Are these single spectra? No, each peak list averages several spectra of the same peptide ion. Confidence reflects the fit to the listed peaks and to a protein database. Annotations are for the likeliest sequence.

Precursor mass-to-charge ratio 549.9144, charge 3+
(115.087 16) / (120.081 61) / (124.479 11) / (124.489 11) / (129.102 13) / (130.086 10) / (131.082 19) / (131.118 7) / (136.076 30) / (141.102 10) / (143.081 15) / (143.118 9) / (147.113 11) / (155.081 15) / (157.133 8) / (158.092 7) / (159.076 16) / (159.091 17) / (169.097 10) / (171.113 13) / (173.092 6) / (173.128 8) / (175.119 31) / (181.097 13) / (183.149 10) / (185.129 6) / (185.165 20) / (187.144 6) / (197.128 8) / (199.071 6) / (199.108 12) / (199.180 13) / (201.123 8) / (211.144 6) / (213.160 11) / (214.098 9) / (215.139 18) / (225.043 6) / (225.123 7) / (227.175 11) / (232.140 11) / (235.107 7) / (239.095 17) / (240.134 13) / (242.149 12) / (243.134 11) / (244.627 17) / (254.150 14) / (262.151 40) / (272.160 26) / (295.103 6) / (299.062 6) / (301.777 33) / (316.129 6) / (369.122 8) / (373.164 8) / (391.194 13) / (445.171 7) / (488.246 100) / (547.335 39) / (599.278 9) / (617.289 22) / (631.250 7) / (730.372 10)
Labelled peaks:
- y1 +R, 175.119
- y2 +S, 262.151
- y3 +E, 391.194
- y4 +P, 488.246
- y4++, 244.627
- y5 +E, 617.289
- y6 +L, 730.372
- b2 +WW, 373.164
- b4 +EE, 631.250
- y1-NH3, 158.092
- y5-H2O, 599.278
- internal WEE, 445.171
- imm(W), 159.091
Candidate: WWEESEALEPESR
How sure: 99%
Alternatives: none close
Molecular formula: C73H102N18O26 | Theoretical neutral mass: 1646.7213 Da | Intensity explained: 30% | Cleavages seen: 8 of 12 | Source protein: 5-oxoprolinase subunit B (pxpB, P0AAV4) | Species: Escherichia coli

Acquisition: The sample was taken from Escherichia coli. The spectra were recorded with HCD fragmentation.